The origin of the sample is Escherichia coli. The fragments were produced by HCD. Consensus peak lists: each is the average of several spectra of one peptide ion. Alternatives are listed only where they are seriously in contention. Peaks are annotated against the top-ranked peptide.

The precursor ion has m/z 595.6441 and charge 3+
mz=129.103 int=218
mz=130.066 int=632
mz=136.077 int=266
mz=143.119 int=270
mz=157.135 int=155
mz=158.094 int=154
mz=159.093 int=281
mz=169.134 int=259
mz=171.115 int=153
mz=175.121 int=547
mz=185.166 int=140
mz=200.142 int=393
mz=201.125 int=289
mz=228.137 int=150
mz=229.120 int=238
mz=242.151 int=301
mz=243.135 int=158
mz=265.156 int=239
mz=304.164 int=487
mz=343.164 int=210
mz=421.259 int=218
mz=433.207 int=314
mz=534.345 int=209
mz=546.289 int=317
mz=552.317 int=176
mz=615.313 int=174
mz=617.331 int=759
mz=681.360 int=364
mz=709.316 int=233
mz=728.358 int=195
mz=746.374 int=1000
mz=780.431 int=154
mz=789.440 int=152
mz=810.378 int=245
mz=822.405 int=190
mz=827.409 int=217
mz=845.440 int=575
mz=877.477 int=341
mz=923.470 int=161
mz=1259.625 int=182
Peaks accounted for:
* 746.374 = y6
* 617.331 = y5
* 845.440 = y7
* 175.121 = y1
* 304.164 = y2
* 200.142 = internal-QV-CO
* 546.289 = y4
* 433.207 = y3
* 242.151 = b2
* 201.125 = internal-VE-CO
* 159.093 = immonium W
* 143.119 = internal-GL-CO
* 810.378 = b7-NH3
* 229.120 = internal-VE
* 827.409 = b7
* 343.164 = internal-VEN
* 728.358 = y6-H2O
* 923.470 = b8-NH3
* 243.135 = internal-LE
* 158.094 = y1-NH3
* 171.115 = internal-GL
* 228.137 = internal-QV
Leading candidate: IQVENWGLVEALEER
Assignment confidence: high, 99%
Competing matches: none in contention
Modified residues: none
Theoretical neutral mass: 1783.9105 Da
Backbone bonds with an ion: 9 of 14
Protein's organism: Escherichia coli
Residues the ladder does not order: I1-Q2, V3-G7